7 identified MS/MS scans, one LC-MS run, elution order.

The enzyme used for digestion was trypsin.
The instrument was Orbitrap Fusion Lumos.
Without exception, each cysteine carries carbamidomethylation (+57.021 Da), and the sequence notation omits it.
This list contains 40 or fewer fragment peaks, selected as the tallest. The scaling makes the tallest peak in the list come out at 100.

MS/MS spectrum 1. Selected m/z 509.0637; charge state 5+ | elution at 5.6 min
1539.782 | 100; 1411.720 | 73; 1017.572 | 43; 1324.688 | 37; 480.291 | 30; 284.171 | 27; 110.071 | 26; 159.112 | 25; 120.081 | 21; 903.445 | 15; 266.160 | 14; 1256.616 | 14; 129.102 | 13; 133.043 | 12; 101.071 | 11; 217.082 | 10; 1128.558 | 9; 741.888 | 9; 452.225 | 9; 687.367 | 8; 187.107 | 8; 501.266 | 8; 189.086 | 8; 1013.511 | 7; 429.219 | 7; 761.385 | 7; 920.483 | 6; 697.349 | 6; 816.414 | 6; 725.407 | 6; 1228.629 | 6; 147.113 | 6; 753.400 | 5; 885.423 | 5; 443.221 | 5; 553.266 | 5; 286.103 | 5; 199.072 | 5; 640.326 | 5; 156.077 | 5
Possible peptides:
  KKEDVSESVGASGQRPVFCPVHK (confidence 99%)
Formula: C109H177N33O35S; Mass error: +0.6 ppm
Ion assignments:
1539.782 | 100 <y14>; 1411.720 | 73 <y12>; 1017.572 | 43 <n/a>; 1324.688 | 37 <y11>; 480.291 | 30 <y4>; 284.171 | 27 <y2>; 110.071 | 26 <Imm-H>; 159.112 | 25 <int VS-28>; 120.081 | 21 <Imm-F>; 903.445 | 15 <b8>; 266.160 | 14 <y2-18>; 1256.616 | 14 <b13-18>; 129.102 | 13 <b2^2+>; 133.043 | 12 <Imm-C(cam)>; 101.071 | 11 <Imm-Q>; 217.082 | 10 <int SE>; 1128.558 | 9 <n/a>; 741.888 | 9 <y13^2+>; 452.225 | 9 <b8^2+>; 687.367 | 8 <b6>; 187.107 | 8 <int VS>; 501.266 | 8 <b4>; 189.086 | 8 <int SE-28>; 1013.511 | 7 <n/a>; 429.219 | 7 <int SGQR>; 761.385 | 7 <y14-18^2+>; 920.483 | 6 <n/a>; 697.349 | 6 <y12-18^2+>; 816.414 | 6 <b7>; 725.407 | 6 <n/a>; 1228.629 | 6 <n/a>; 147.113 | 6 <y1>; 753.400 | 5 <n/a>; 885.423 | 5 <b8-18>; 443.221 | 5 <b8-18^2+>; 553.266 | 5 <n/a>; 286.103 | 5 <n/a>; 199.072 | 5 <int SE-18>; 640.326 | 5 <y5>; 156.077 | 5 <n/a>

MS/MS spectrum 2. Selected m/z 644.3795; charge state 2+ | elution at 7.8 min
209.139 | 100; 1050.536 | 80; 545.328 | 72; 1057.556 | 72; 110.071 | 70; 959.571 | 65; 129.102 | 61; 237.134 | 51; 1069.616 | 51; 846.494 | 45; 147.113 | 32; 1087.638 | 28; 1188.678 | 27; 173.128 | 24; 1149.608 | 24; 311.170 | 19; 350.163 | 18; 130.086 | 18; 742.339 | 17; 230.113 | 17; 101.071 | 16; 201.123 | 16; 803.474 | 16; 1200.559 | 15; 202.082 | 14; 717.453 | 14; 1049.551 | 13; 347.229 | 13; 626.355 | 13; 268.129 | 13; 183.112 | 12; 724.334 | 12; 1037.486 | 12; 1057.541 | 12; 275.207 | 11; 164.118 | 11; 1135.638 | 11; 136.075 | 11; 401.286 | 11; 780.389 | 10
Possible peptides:
  VTQLEDLTLKK (confidence 99%)
Formula: C57H102N14O19; Mass error: -0.1 ppm
Ion assignments:
209.139 | 100 <n/a>; 1050.536 | 80 <n/a>; 545.328 | 72 <n/a>; 1057.556 | 72 <n/a>; 110.071 | 70 <n/a>; 959.571 | 65 <y8>; 129.102 | 61 <y1-18>; 237.134 | 51 <n/a>; 1069.616 | 51 <y9-18>; 846.494 | 45 <y7>; 147.113 | 32 <y1>; 1087.638 | 28 <y9>; 1188.678 | 27 <y10>; 173.128 | 24 <a2>; 1149.608 | 24 <n/a>; 311.170 | 19 <b3-18>; 350.163 | 18 <n/a>; 130.086 | 18 <y1-17>; 742.339 | 17 <n/a>; 230.113 | 17 <n/a>; 101.071 | 16 <Imm-Q>; 201.123 | 16 <b2>; 803.474 | 16 <n/a>; 1200.559 | 15 <n/a>; 202.082 | 14 <n/a>; 717.453 | 14 <y6>; 1049.551 | 13 <n/a>; 347.229 | 13 <n/a>; 626.355 | 13 <n/a>; 268.129 | 13 <n/a>; 183.112 | 12 <b2-18>; 724.334 | 12 <n/a>; 1037.486 | 12 <n/a>; 1057.541 | 12 <n/a>; 275.207 | 11 <y2>; 164.118 | 11 <n/a>; 1135.638 | 11 <n/a>; 136.075 | 11 <n/a>; 401.286 | 11 <n/a>; 780.389 | 10 <n/a>

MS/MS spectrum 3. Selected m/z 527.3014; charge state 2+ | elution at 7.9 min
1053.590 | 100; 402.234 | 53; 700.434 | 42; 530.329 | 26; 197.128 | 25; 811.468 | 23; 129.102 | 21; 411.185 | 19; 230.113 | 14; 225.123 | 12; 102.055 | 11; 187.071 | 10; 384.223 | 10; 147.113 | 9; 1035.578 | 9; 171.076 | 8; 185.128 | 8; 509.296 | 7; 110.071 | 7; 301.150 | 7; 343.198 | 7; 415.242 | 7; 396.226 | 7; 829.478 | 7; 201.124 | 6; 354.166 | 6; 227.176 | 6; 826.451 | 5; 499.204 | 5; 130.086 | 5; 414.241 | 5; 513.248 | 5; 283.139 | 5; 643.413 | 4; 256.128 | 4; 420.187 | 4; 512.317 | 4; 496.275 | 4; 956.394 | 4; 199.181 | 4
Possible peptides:
  (pyro)-QLEGLKPGTK (confidence 99%)
Formula: C47H80N12O15; Mass error: +1.6 ppm
Ion assignments:
1053.590 | 100 <precursor>; 402.234 | 53 <y4>; 700.434 | 42 <y7>; 530.329 | 26 <y5>; 197.128 | 25 <a2>; 811.468 | 23 <y8-18>; 129.102 | 21 <y1-18>; 411.185 | 19 <b4>; 230.113 | 14 <n/a>; 225.123 | 12 <b2>; 102.055 | 11 <Imm-E>; 187.071 | 10 <int EG>; 384.223 | 10 <y4-18>; 147.113 | 9 <y1>; 1035.578 | 9 <n/a>; 171.076 | 8 <n/a>; 185.128 | 8 <n/a>; 509.296 | 7 <n/a>; 110.071 | 7 <n/a>; 301.150 | 7 <n/a>; 343.198 | 7 <n/a>; 415.242 | 7 <y8^2+>; 396.226 | 7 <n/a>; 829.478 | 7 <y8>; 201.124 | 6 <n/a>; 354.166 | 6 <b3>; 227.176 | 6 <n/a>; 826.451 | 5 <n/a>; 499.204 | 5 <n/a>; 130.086 | 5 <y1-17>; 414.241 | 5 <n/a>; 513.248 | 5 <n/a>; 283.139 | 5 <n/a>; 643.413 | 4 <y6>; 256.128 | 4 <int PGT>; 420.187 | 4 <n/a>; 512.317 | 4 <y5-18>; 496.275 | 4 <n/a>; 956.394 | 4 <n/a>; 199.181 | 4 <n/a>

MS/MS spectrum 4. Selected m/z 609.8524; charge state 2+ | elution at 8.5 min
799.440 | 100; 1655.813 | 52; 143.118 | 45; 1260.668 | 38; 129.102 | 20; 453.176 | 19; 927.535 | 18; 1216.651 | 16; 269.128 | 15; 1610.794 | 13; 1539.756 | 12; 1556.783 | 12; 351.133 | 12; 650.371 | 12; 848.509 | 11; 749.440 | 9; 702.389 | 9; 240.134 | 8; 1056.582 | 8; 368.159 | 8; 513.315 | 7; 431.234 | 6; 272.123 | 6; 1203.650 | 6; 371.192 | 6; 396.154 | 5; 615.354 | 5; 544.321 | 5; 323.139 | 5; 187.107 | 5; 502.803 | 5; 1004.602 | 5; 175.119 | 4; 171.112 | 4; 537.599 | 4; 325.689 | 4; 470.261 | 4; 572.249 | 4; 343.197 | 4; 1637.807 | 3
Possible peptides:
  DVGVVVHGLPAR (confidence 90%)
Formula: C54H91N17O15; Mass error: +1.8 ppm
Ion assignments:
799.440 | 100 <n/a>; 1655.813 | 52 <n/a>; 143.118 | 45 <n/a>; 1260.668 | 38 <n/a>; 129.102 | 20 <n/a>; 453.176 | 19 <n/a>; 927.535 | 18 <n/a>; 1216.651 | 16 <n/a>; 269.128 | 15 <n/a>; 1610.794 | 13 <n/a>; 1539.756 | 12 <n/a>; 1556.783 | 12 <n/a>; 351.133 | 12 <n/a>; 650.371 | 12 <y6>; 848.509 | 11 <y8>; 749.440 | 9 <y7>; 702.389 | 9 <n/a>; 240.134 | 8 <n/a>; 1056.582 | 8 <n/a>; 368.159 | 8 <n/a>; 513.315 | 7 <y5>; 431.234 | 6 <n/a>; 272.123 | 6 <b3>; 1203.650 | 6 <n/a>; 371.192 | 6 <b4>; 396.154 | 5 <n/a>; 615.354 | 5 <n/a>; 544.321 | 5 <n/a>; 323.139 | 5 <n/a>; 187.107 | 5 <a2>; 502.803 | 5 <y10^2+>; 1004.602 | 5 <y10>; 175.119 | 4 <y1>; 171.112 | 4 <n/a>; 537.599 | 4 <n/a>; 325.689 | 4 <y6^2+>; 470.261 | 4 <b5>; 572.249 | 4 <n/a>; 343.197 | 4 <a4>; 1637.807 | 3 <n/a>

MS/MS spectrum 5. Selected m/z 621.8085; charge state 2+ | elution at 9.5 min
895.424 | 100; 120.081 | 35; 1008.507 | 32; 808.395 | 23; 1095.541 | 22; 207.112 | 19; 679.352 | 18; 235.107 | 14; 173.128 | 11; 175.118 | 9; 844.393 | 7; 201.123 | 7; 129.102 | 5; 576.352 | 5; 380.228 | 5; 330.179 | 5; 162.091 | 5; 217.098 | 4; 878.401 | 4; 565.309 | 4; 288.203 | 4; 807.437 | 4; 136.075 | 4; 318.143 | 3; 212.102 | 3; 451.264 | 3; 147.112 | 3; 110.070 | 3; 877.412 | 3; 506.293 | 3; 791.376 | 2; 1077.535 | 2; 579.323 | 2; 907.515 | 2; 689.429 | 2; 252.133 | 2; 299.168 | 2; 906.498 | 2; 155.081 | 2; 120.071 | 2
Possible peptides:
  FSISENNYIR (confidence 99%)
Formula: C55H83N15O18; Mass error: -1.3 ppm
Ion assignments:
895.424 | 100 <y7>; 120.081 | 35 <Imm-F>; 1008.507 | 32 <y8>; 808.395 | 23 <y6>; 1095.541 | 22 <y9>; 207.112 | 19 <a2>; 679.352 | 18 <y5>; 235.107 | 14 <b2>; 173.128 | 11 <int SI-28>; 175.118 | 9 <y1>; 844.393 | 7 <n/a>; 201.123 | 7 <int SI>; 129.102 | 5 <n/a>; 576.352 | 5 <n/a>; 380.228 | 5 <n/a>; 330.179 | 5 <b3-18>; 162.091 | 5 <n/a>; 217.098 | 4 <b2-18>; 878.401 | 4 <y7-17>; 565.309 | 4 <y4>; 288.203 | 4 <y2>; 807.437 | 4 <n/a>; 136.075 | 4 <Imm-Y>; 318.143 | 3 <n/a>; 212.102 | 3 <n/a>; 451.264 | 3 <y3>; 147.112 | 3 <n/a>; 110.070 | 3 <n/a>; 877.412 | 3 <y7-18>; 506.293 | 3 <n/a>; 791.376 | 2 <n/a>; 1077.535 | 2 <y9-18>; 579.323 | 2 <n/a>; 907.515 | 2 <n/a>; 689.429 | 2 <n/a>; 252.133 | 2 <n/a>; 299.168 | 2 <n/a>; 906.498 | 2 <n/a>; 155.081 | 2 <n/a>; 120.071 | 2 <n/a>

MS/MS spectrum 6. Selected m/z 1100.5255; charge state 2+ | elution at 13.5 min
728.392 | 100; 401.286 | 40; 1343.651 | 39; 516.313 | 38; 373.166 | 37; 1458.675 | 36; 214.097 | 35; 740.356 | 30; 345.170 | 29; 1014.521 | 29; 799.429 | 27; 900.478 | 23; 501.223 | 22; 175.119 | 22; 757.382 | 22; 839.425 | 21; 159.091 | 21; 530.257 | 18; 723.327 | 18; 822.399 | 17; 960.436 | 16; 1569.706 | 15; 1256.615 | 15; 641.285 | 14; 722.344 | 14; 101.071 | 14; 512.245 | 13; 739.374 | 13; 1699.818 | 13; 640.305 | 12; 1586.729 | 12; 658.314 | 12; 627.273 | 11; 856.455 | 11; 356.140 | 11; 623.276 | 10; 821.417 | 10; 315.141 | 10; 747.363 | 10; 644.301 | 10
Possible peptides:
  WWQLQDSNQNTAPDDLIR (confidence 99%)
Formula: C96H142N28O32; Mass error: +0.9 ppm
Ion assignments:
728.392 | 100 <y6>; 401.286 | 40 <y3>; 1343.651 | 39 <y12>; 516.313 | 38 <y4>; 373.166 | 37 <b2>; 1458.675 | 36 <y13>; 214.097 | 35 <n/a>; 740.356 | 30 <n/a>; 345.170 | 29 <a2>; 1014.521 | 29 <y9>; 799.429 | 27 <y7>; 900.478 | 23 <y8>; 501.223 | 22 <b3>; 175.119 | 22 <y1>; 757.382 | 22 <n/a>; 839.425 | 21 <n/a>; 159.091 | 21 <Imm-W>; 530.257 | 18 <n/a>; 723.327 | 18 <n/a>; 822.399 | 17 <n/a>; 960.436 | 16 <n/a>; 1569.706 | 15 <b13>; 1256.615 | 15 <y11>; 641.285 | 14 <n/a>; 722.344 | 14 <n/a>; 101.071 | 14 <Imm-Q>; 512.245 | 13 <n/a>; 739.374 | 13 <n/a>; 1699.818 | 13 <y15>; 640.305 | 12 <n/a>; 1586.729 | 12 <y14>; 658.314 | 12 <n/a>; 627.273 | 11 <n/a>; 856.455 | 11 <n/a>; 356.140 | 11 <n/a>; 623.276 | 10 <n/a>; 821.417 | 10 <n/a>; 315.141 | 10 <n/a>; 747.363 | 10 <n/a>; 644.301 | 10 <n/a>

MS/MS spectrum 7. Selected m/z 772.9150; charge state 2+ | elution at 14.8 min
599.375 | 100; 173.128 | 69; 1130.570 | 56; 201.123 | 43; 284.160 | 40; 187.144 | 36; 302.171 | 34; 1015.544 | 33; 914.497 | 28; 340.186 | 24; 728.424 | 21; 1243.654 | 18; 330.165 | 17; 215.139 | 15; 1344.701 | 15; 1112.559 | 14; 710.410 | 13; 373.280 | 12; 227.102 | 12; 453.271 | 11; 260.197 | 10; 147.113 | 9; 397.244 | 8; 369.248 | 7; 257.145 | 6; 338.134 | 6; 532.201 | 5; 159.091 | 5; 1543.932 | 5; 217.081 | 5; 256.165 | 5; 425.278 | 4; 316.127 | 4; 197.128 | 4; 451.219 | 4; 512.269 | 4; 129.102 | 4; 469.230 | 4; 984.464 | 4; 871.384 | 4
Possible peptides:
  SLTLDTWEPELLK (confidence 99%)
Formula: C71H113N15O23; Mass error: +1.3 ppm
Ion assignments:
599.375 | 100 <y5>; 173.128 | 69 <a2>; 1130.570 | 56 <y9>; 201.123 | 43 <b2>; 284.160 | 40 <b3-18>; 187.144 | 36 <int LT-28>; 302.171 | 34 <b3>; 1015.544 | 33 <y8>; 914.497 | 28 <y7>; 340.186 | 24 <int PEL>; 728.424 | 21 <y6>; 1243.654 | 18 <y10>; 330.165 | 17 <int TLD>; 215.139 | 15 <int LT>; 1344.701 | 15 <y11>; 1112.559 | 14 <y9-18>; 710.410 | 13 <y6-18>; 373.280 | 12 <y3>; 227.102 | 12 <int EP>; 453.271 | 11 <int PELL>; 260.197 | 10 <y2>; 147.113 | 9 <y1>; 397.244 | 8 <b4-18>; 369.248 | 7 <n/a>; 257.145 | 6 <n/a>; 338.134 | 6 <n/a>; 532.201 | 5 <int DTWE>; 159.091 | 5 <Imm-W>; 1543.932 | 5 <n/a>; 217.081 | 5 <int DT>; 256.165 | 5 <n/a>; 425.278 | 4 <n/a>; 316.127 | 4 <int WE>; 197.128 | 4 <int LT-18>; 451.219 | 4 <n/a>; 512.269 | 4 <b5-18>; 129.102 | 4 <y1-18>; 469.230 | 4 <int EPEL>; 984.464 | 4 <n/a>; 871.384 | 4 <n/a>